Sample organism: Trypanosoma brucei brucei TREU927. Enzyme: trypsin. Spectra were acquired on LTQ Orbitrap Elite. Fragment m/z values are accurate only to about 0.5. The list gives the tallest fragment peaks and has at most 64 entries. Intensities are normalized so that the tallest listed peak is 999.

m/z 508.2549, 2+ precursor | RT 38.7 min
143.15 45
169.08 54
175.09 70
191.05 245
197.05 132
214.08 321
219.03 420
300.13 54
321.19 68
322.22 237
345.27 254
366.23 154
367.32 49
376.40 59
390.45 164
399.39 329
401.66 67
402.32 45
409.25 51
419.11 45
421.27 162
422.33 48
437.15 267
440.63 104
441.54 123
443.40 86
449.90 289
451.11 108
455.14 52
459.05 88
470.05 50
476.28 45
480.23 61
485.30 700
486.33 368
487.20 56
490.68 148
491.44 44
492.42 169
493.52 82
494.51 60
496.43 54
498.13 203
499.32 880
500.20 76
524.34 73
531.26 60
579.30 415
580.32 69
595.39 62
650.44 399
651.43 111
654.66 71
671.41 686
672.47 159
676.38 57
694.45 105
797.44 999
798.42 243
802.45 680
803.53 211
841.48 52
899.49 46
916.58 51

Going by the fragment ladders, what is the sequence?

The neutral mass is 1014.495 Da for the 2+ precursor at m/z 508.2549.

Here is the y series, read from the C-terminus and starting from water plus a proton (19.018):
y1 175.09: +156.07 = R
y2 322.22: +147.13 = F
y3 421.27: +99.05 = V
y4 492.42: +71.15 = A
y5 579.30: +86.88 = S
y6 650.44: +71.14 = A
y7 797.44: +147.00 = F
From: last y ion; to: whole peptide (MH+); difference: 218.06 = maybe A + F, or A + M(+15.99), or M + S; order not shown

We read the b series from the N-terminus, starting from a proton (1.007):
b2 219.03: +218.02 = maybe A + F, or A + M(+15.99), or M + S; order not shown
b3 366.23: +147.20 = F
b4 437.15: +70.92 = A
b5 524.34: +87.19 = S
b6 595.39: +71.05 = A
b7 694.45: +99.06 = V
b8 841.48: +147.03 = F
Going from the last b ion to the whole peptide (MH+ minus water): 156.01 = R

That gives <gap 218.02>FASAVFR; these steps do not settle the rest.

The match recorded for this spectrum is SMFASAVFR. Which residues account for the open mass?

218.02 Da is SM, whose residues add up to 218.073.
Whole peptide: calculated 1014.496 Da, measured 1014.495.

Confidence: secure, 99%
Explained peaks: y1 (175.09) | a2 (191.05) | b2 (219.03) | y2 (322.22) | b3 (366.23) | b3 isotope (367.32) | y7-H2O(2+) (390.45) | y7(2+) (399.39) | a4 (409.25) | b4-H2O (419.11) | y3 (421.27) | y3 isotope (422.33) | b4 (437.15) | y4 (492.42) | p-H2O(2+) (499.32) | b5 (524.34) | y5 (579.30) | y5 isotope (580.32) | b6 (595.39) | y6 (650.44) | y6 isotope (651.43) | b7-H2O (676.38) | b7 (694.45) | y7 (797.44) | y7 isotope (798.42) | b8 (841.48)